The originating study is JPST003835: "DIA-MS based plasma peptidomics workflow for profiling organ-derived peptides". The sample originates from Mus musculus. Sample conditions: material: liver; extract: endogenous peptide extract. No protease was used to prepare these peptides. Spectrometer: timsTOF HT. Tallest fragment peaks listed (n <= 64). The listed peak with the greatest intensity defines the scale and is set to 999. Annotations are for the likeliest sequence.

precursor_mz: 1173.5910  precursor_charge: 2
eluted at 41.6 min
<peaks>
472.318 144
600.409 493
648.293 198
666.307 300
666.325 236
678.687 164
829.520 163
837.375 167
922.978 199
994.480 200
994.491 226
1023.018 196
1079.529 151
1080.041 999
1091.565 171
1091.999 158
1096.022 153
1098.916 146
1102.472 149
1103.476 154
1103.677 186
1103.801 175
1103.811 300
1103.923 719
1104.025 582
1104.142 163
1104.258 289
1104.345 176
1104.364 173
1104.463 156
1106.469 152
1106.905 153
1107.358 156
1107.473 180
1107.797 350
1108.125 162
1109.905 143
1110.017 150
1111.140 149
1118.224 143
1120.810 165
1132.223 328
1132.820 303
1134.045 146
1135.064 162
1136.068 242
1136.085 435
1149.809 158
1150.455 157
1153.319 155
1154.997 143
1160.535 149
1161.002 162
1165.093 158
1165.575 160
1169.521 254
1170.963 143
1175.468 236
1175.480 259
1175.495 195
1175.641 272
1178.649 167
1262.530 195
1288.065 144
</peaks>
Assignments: 472.32 -> y(5); 600.41 -> y(6); 829.52 -> y(9); 666.31 -> b(7); 837.38 -> b(9); 1169.52 -> b(12); 994.48 -> b(20)++; 1079.53 -> b(22)++; 1136.07 -> b(23)++; 648.29 -> b(7)-H2O; 1165.09 -> p-NH3++
Sequence: SSASGIYGNFGQANYSAAKLGILG
Assignment confidence: 90%
PTMs: none
Mass error: +1.0 ppm
Share of listed intensity explained: 17%
Cleavages seen: 9 of 23
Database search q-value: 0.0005
Protein: Peroxisomal multifunctional enzyme type 2 (Hsd17b4, P51660)
Position in protein: 150-173
Organism: Mus musculus
Neutral mass: 2345.167 Da